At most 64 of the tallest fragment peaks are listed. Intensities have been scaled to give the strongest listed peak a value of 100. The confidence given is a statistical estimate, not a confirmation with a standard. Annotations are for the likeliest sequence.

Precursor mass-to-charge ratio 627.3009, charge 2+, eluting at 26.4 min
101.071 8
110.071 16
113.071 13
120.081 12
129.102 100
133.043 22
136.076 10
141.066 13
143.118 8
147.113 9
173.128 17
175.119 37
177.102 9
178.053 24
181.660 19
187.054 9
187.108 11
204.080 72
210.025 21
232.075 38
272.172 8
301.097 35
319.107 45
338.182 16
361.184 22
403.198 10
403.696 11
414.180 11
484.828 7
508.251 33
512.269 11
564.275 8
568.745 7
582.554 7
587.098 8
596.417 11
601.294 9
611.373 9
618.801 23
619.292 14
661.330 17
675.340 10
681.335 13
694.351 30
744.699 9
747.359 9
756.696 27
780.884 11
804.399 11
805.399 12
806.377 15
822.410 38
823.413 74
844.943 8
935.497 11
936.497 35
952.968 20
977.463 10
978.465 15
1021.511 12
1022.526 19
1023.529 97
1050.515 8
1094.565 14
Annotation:
  175.119 y1
  361.184 y3
  508.251 y4
  694.351 y5
  822.410 y6
  935.497 y7
  1022.526 y8
  232.075 b2
  319.107 b3
  804.399 y6-H2O
  403.198 y6-NH3++
  301.097 b3-H2O
  414.180 b4-H2O
  133.043 a1
  204.080 a2
  101.071 imm Q
  120.081 imm F
Plausible peptides:
1. C[Carbamidomethyl]ASIQK[Carboxymethyl]FGER, 0.35
2. C[Carbamidomethyl]ASLQK[Carboxymethyl]FGER, 0.35
3. none of these, 0.30
Observed mass: 1252.587 Da

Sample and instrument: The sample was taken from Mus musculus. The sample: material: keratinocytes; genotype: Cre-inducible TurboID-MAP3K1 transgenic. The protein sample was treated with trypsin for digestion. Recorded with HCD fragmentation (instrument: Orbitrap Eclipse).